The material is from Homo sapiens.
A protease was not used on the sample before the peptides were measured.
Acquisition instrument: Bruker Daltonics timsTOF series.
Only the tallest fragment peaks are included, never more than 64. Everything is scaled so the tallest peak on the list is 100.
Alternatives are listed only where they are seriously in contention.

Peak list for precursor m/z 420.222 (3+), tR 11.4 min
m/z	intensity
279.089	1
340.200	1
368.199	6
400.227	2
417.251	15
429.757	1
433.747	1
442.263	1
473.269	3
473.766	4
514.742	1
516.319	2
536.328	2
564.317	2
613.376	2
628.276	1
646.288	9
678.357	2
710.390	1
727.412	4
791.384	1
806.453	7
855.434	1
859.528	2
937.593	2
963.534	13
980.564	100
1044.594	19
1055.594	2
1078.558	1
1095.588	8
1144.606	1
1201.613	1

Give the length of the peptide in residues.
10 residues long.

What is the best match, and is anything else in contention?
1. YDPRNPVNKR	very strong, 99%

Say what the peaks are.
y3 at 417.251; y4 at 516.319; y5 at 613.376; y6 at 727.412; y7(2+) at 442.263; y8 at 980.564; y9 at 1095.588; b5 at 646.288; y3-17 at 400.227; y6-17 at 710.390; y7-17(2+) at 433.747; y8-17 at 963.534; y9-17 at 1078.558; b5-18 at 628.276; internal PRN at 368.199; internal PRNPV at 564.317; internal PRNPVN at 678.357